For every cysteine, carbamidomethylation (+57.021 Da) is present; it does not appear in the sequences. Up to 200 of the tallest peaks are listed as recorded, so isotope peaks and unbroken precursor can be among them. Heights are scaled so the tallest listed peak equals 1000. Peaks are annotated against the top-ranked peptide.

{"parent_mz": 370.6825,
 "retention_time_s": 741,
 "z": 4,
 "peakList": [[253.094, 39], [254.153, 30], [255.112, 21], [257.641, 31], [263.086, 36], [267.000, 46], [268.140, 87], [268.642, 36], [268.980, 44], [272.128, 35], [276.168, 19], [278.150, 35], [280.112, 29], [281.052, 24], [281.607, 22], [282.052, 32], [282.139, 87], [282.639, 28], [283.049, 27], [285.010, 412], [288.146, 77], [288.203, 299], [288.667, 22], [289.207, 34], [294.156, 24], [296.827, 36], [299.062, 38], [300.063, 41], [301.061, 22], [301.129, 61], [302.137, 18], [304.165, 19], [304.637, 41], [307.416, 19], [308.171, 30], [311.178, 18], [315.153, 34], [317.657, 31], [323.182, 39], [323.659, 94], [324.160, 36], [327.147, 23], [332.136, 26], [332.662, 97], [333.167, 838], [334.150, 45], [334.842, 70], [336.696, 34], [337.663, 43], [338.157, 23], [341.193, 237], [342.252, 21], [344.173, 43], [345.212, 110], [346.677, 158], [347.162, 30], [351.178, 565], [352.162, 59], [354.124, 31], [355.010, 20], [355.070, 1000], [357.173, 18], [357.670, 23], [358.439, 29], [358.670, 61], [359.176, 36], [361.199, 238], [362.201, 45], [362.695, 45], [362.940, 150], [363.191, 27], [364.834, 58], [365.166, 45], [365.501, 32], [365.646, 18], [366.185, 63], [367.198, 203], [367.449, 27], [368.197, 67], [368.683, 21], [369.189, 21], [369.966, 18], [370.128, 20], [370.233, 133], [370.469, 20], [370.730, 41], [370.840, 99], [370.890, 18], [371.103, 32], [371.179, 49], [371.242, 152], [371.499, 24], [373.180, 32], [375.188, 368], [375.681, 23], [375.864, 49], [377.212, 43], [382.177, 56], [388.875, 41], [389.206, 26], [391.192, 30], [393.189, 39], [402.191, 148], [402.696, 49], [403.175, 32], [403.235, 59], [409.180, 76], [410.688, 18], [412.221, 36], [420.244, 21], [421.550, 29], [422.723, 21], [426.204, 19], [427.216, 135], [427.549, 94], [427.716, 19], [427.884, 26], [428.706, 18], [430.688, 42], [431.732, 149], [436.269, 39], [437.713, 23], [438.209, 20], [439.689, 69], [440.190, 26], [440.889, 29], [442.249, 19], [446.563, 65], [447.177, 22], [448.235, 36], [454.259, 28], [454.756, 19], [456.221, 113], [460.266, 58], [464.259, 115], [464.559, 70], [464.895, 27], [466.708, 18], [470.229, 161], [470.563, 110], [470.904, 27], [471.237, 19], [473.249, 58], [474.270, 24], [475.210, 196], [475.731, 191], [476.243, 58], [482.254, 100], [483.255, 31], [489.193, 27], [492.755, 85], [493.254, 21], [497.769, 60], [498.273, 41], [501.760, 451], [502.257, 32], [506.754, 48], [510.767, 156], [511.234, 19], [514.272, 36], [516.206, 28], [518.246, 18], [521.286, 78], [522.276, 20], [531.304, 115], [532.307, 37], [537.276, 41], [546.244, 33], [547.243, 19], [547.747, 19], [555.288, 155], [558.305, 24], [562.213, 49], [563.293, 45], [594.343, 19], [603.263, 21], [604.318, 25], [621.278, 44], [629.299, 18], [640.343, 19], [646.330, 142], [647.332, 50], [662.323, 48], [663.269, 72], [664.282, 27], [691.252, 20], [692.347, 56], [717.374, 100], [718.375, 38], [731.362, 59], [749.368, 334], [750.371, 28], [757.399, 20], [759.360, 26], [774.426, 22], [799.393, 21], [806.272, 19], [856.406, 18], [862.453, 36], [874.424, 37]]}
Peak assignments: 361.199 (y2), 460.266 (y3), 531.304 (y4), 646.330 (y5), 717.374 (y6), 388.875 (y10+++), 427.216 (y11+++), 470.229 (y12+++), 382.177 (b7++), 475.210 (b9++), 344.173 (y2-NH3), 514.272 (y4-NH3), 257.641 (y4-NH3++), 629.299 (y5-NH3), 315.153 (y5-NH3++), 409.180 (b8-NH3++), 366.185 (parent-H2O++++), 362.201 (y2 isotope), 389.206 (y10+++ isotope), 427.549 (y11+++ isotope), 427.884 (y11+++ 2nd isotope), 470.563 (y12+++ isotope), 532.307 (y4 isotope), 647.332 (y5 isotope), 718.375 (y6 isotope)
ID: AEDRPGHADAVWR
Probability: 99%
Modifications: none
Theoretical neutral mass: 1478.7015 Da
Precursor error: -0.4 ppm
Backbone bonds with an ion: 8 of 12
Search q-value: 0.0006
From protein: Chorismate synthase (aroC, Q1D6K7)
Protein positions: 98-110
Neutral mass: 1478.701 Da
Order not shown by the fragments: R4-H7, W12-R13

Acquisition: Origin (species): Myxococcus xanthus DK 1622. Sample conditions: strain: DK1622 background; material: cells. Digestion was done with trypsin. MS instrument: Orbitrap Exploris 480 | fragmentation: HCD.